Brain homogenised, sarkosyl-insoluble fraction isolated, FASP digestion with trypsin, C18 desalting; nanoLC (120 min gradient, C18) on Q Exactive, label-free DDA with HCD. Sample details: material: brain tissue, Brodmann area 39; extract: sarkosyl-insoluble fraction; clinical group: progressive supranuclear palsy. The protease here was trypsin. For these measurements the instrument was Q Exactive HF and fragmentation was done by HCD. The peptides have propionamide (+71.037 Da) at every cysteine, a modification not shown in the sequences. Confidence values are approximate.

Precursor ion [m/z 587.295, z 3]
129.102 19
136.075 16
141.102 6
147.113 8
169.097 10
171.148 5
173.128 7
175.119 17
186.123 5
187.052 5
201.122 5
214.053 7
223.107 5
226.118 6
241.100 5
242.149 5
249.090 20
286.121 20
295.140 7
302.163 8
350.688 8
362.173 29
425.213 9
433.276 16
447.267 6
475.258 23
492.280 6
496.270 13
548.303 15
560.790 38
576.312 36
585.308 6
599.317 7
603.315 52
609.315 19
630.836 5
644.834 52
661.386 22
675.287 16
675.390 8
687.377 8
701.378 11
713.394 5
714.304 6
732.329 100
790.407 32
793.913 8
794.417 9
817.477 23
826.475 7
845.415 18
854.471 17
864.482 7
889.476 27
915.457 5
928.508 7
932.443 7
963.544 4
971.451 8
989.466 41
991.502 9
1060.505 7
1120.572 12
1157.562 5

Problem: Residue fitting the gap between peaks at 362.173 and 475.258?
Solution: The two peaks differ by 113.085; this matches leucine or isoleucine (L/I), residue mass 113.084.

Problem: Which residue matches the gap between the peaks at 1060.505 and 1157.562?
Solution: Taking the difference yields 97.057, in agreement with proline (P), residue mass 97.053.

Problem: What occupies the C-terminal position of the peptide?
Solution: Residue: arginine (R).

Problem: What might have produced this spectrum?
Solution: TM(ox)LLQPAGSLGSYSYR [0.99]

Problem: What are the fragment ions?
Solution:
732.329 → y6
603.315 → b5
989.466 → y9
362.173 → b3
475.258 → b4
249.090 → b2
845.415 → y7
175.119 → y1
136.075 → imm Y
425.213 → y3
971.451 → y9-H2O
932.443 → y8
1060.505 → y10
585.308 → b5-H2O
226.118 → int. PAG
1157.562 → y11
915.457 → b9

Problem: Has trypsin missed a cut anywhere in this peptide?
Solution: No missed cleavages.

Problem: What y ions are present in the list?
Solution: y1, y3, y6, y7, y8, y9, y10 and y11.

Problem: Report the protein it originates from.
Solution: Prostaglandin-H2 D-isomerase (PTGDS, P41222), residues 93 to 108.

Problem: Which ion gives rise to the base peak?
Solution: What appears at m/z 732.329 is y6, namely the last 6 residues (GSYSYR), charge 1+.